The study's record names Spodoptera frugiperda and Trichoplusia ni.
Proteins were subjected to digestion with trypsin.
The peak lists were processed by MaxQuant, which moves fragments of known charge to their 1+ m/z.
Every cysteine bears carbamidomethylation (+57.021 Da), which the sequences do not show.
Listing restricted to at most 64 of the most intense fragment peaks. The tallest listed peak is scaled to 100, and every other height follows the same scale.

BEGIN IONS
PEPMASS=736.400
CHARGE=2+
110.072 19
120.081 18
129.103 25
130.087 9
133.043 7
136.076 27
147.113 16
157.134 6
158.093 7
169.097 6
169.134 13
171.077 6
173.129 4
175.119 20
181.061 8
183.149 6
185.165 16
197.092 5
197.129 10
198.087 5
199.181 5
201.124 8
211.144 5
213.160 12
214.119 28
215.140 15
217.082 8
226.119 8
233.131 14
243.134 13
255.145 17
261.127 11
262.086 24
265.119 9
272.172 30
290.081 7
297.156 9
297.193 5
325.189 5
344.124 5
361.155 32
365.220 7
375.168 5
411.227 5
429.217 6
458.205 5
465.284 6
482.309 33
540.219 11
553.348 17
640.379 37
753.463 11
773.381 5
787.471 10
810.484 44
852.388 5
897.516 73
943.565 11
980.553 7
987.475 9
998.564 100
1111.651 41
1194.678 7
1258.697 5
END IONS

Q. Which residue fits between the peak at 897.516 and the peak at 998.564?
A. The difference is 101.048, which corresponds to threonine (T), residue mass 101.048.

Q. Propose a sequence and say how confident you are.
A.
- VNM(ox)LTSGLSAPLPR 99%

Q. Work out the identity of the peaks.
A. {"y1": 175.12, "y2": 272.17, "y4": 482.31, "y5": 553.35, "y6": 640.38, "y7": 753.46, "y8": 810.48, "y9": 897.52, "y10": 998.56, "y11": 1111.65, "b2": 214.12, "b3": 361.16, "y1-NH3": 158.09, "y2-NH3": 255.15, "y4-NH3": 465.28, "y10-H2O": 980.55, "y12-CH4SO": 1194.68, "b2-NH3": 197.09, "b3-CH4SO": 297.16, "internal AP": 169.10, "internal LS-CO": 173.13, "internal PL-CO": 183.15, "internal LT-H2O": 197.13, "internal LS": 201.12, "internal PL": 211.14, "internal LT": 215.14, "internal M(ox)L-CO": 233.13, "internal M(ox)L": 261.13, "internal NM(ox)": 262.09, "internal NM(ox)L": 375.17}

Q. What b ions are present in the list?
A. b2 and b3.

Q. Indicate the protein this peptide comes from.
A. RRP12-like protein (LOC118274901, A0A9R0EWI9, Spodoptera frugiperda), residues 961 to 974 (not unique: other genes encoding it, 1).